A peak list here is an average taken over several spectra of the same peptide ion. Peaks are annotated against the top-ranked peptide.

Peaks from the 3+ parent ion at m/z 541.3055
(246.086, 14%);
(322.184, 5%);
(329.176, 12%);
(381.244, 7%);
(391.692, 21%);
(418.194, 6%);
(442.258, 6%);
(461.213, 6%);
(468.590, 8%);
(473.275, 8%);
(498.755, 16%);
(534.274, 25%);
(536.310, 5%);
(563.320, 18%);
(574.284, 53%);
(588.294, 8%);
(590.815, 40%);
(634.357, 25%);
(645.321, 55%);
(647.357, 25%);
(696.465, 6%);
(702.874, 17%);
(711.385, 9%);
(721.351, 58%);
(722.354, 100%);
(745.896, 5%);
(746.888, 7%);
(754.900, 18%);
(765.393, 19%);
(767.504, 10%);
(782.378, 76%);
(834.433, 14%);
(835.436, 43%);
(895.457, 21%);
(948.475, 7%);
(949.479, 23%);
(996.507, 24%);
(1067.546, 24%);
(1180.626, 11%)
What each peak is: {"473.275": "y4", "588.294": "y5 +D", "645.321": "y6 +G", "782.378": "y7 +H", "391.692": "y7(2+)", "895.457": "y8 +I", "996.507": "y9 +T", "498.755": "y9(2+)", "1067.546": "y10 +A", "534.274": "y10(2+)", "1180.626": "y11 +L", "590.815": "y11(2+)", "647.357": "y12(2+) +I", "711.385": "y13(2+) +Q", "754.900": "y14(2+) +S", "329.176": "b3 +LSQ", "442.258": "b4 +I", "702.874": "y13-NH3(2+)", "745.896": "y14-H2O(2+)"}
Top candidate: LSQILATIHGDNLAR
Reliability: 0.99
Modifications: none; Chemical formula: C70H120N22O22; Matched intensity: 49%; Backbone bonds with an ion: 11 of 14

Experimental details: This one is from Zea mays. Fragmentation = CID.